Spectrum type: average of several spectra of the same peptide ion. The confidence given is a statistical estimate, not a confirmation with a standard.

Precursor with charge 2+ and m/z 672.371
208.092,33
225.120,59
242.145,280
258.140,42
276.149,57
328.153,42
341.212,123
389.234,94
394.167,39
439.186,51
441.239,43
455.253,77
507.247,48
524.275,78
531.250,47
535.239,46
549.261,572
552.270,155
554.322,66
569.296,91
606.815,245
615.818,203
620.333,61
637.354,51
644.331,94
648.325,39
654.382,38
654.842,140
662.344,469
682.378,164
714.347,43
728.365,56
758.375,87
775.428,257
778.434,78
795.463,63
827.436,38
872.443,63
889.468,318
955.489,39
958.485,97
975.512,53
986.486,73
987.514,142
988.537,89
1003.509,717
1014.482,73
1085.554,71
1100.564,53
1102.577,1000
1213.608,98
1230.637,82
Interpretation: IQVNNLIC(+57.02)IEK
Estimated confidence: firm, 99%
Not ruled out: nothing close
Modifications: carbamidomethylation on C8
Molecular formula: C58H102N16O18S
Theoretical neutral mass: 1342.7279 Da
Matched intensity: 81%
Cleavages seen: 9 of 10
Identified fragments:
b2-NH3 225.12
b2 242.15
y2-H2O 258.14
y2 276.15
int(VNN) 328.15
b3 341.21
y3 389.23
int(VNNL) 441.24
b4 455.25
y4-H2O 531.25
y4 549.26
b5-NH3 552.27
b5 569.30
y10-H2O^2+ 606.82
y10^2+ 615.82
y5-H2O 644.33
a6 654.38
y5 662.34
b6 682.38
y6 775.43
b7-NH3 778.43
b7 795.46
y7-NH3 872.44
y7 889.47
b8 955.49
y8-NH3 986.49
y8 1003.51
y9-NH3 1085.55
y9 1102.58
y10-NH3 1213.61
y10 1230.64

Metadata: The sample derives from Zea mays. Note that fragmentation was by CID.